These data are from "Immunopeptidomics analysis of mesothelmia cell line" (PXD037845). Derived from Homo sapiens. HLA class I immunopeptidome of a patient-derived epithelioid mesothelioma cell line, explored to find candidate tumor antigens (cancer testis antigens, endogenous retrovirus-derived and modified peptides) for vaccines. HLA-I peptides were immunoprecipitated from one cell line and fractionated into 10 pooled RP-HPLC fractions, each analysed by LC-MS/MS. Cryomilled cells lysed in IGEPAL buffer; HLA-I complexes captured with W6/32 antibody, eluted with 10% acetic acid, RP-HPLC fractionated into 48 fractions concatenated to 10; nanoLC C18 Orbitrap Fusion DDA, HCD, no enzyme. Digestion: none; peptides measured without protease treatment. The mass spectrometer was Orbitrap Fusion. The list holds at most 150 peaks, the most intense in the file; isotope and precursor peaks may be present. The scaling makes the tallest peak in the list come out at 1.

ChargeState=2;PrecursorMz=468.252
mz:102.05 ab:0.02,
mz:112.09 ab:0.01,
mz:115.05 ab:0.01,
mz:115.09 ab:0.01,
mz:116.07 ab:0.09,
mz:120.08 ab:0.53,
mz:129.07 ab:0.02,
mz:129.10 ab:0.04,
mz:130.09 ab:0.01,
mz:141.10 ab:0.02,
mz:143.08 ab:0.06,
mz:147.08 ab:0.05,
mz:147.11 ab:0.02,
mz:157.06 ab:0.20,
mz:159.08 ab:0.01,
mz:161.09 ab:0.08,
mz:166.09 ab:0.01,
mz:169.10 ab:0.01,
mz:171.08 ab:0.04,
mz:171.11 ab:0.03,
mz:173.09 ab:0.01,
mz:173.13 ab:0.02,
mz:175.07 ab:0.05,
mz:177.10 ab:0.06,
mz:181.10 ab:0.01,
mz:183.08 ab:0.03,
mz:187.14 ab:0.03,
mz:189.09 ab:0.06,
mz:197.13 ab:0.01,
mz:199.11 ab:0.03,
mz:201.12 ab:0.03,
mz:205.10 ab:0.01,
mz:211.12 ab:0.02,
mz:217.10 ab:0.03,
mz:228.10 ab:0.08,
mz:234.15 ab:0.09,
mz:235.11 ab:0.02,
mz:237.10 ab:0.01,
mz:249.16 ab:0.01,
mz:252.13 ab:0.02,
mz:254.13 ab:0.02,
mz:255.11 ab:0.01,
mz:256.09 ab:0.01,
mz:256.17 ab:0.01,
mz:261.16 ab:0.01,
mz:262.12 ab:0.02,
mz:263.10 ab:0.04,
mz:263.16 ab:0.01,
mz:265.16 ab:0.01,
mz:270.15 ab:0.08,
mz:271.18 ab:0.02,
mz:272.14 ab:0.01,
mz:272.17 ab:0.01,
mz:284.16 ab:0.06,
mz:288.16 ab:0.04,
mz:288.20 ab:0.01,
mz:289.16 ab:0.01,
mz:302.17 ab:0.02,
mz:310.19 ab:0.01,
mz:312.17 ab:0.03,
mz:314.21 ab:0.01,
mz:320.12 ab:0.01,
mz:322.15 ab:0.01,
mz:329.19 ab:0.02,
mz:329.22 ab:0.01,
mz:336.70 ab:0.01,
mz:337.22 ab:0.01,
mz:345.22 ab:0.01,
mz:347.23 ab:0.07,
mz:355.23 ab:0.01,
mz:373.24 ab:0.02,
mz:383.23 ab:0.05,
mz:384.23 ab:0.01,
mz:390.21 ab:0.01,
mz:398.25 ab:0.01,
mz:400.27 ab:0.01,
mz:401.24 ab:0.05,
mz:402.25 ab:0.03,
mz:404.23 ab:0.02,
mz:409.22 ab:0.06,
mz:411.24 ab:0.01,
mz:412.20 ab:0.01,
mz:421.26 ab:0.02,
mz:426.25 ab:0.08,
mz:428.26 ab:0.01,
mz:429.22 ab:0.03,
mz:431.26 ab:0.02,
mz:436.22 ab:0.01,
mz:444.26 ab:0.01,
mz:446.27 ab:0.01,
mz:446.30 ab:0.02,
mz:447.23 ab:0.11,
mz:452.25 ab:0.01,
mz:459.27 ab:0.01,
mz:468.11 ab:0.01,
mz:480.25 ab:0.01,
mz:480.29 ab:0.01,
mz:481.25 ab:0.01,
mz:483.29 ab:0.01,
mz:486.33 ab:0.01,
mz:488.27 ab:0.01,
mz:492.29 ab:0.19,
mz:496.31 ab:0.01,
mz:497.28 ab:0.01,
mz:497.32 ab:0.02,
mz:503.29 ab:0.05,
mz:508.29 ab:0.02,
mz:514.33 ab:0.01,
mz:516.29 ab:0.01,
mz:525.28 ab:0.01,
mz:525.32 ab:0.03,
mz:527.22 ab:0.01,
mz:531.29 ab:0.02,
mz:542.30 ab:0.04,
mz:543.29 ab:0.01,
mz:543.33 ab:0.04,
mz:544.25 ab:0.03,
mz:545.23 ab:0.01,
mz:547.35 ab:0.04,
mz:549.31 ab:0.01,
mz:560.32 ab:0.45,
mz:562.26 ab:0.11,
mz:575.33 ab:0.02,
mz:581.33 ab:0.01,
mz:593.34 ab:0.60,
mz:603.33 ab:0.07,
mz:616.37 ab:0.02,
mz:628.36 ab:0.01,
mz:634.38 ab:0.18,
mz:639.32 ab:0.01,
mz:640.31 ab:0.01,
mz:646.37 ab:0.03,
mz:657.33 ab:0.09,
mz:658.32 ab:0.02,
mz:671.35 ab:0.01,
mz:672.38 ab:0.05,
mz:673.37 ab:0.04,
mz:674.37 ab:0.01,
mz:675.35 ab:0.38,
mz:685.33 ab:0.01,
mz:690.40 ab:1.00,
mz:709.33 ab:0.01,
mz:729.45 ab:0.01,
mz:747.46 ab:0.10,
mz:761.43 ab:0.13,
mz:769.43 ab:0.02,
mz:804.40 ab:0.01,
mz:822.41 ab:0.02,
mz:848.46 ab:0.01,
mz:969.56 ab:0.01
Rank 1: SSAPTARVF - 99%
Formula: C41H66N12O13
Protein: Pre-mRNA-processing factor 6 (PRPF6, O94906)
Location: 670-678
Protein's organism: Homo sapiens
Observed mass: 934.489 Da
Order taken from the database: none
What each peak is: imm(R-NH3) at 112.09, imm(F) at 120.08, internal AP-CO at 141.10, a2 at 147.08, b2-H2O at 157.06, internal SA at 159.08, y1 at 166.09, internal AP at 169.10, internal PT-CO at 171.11, internal TA at 173.09, b2 at 175.07, internal PT-H2O at 181.10, internal PT at 199.11, b3-H2O at 228.10, internal APT-H2O at 252.13, y2 at 265.16, internal APT at 270.15, internal TAR at 329.19, y6-H2O++ at 336.70, y3-NH3 at 404.23, y3 at 421.26, internal PTAR at 426.25, internal TARV at 428.26, y4 at 492.29, internal PTARV at 525.32, y5-H2O at 575.33, y5 at 593.34, b7 at 671.35, y6-H2O at 672.38, y6-NH3 at 673.37, y6 at 690.40, y7 at 761.43, y8 at 848.46